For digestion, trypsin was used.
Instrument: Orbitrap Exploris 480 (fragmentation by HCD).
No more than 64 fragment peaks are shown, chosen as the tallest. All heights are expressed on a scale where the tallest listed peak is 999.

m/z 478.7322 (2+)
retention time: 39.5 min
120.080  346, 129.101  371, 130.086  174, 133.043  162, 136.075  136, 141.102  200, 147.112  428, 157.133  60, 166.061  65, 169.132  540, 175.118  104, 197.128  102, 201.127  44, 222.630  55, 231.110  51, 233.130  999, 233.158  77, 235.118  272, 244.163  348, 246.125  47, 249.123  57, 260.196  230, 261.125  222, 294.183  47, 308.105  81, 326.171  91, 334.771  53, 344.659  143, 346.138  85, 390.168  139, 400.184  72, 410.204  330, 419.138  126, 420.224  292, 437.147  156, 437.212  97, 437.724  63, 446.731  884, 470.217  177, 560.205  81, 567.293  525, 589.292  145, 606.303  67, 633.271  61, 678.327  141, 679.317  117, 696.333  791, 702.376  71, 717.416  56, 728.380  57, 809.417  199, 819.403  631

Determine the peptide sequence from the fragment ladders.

The precursor is at m/z 478.7322, its charge is 2+, and its neutral mass is 955.450 Da.

Stepping through the y ions from the C-terminus, beginning from water plus a proton (19.018):
y1 147.112: +128.094 = K
y2 260.196: +113.084 = L/I
y3 420.224: +160.028 = C(+57.02)
y4 567.293: +147.069 = F
y5 696.333: +129.040 = E
y6 809.417: +113.084 = L/I
Intact peptide (MH+) less the final y ion: 147.04 = M(+15.99)

With a proton (1.007) as the starting point, the b ladder from the N-terminus reads:
b2 261.125: +260.118 = a mass that would fit L/I + M(+15.99), or P + Y
b3 390.168: +129.043 = E

The match is M(ox)LEFC(cam)LK (calculated mass 955.451 Da). The masses do not tell L from I, so that choice is not read from the ladders.

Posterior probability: 99%
Ions assigned: 147.112 [y1]; 260.196 [y2]; 420.224 [y3]; 567.293 [y4]; 696.333 [y5]; 809.417 [y6]; 261.125 [b2]; 390.168 [b3]; 129.101 [y1-18]; 130.086 [y1-17]; 678.327 [y5-18]; 197.128 [b2-64]; 326.171 [b3-64]; 633.271 [b5-64]; 233.130 [a2]; 446.731 [precursor-64^2]; 470.217 [precursor-17^2]; 308.105 [internal FC(cam)]; 419.138 [internal EFC(cam)-18]; 437.147 [internal EFC(cam)]; 120.080 [imm. F]; 133.043 [imm. C(cam)]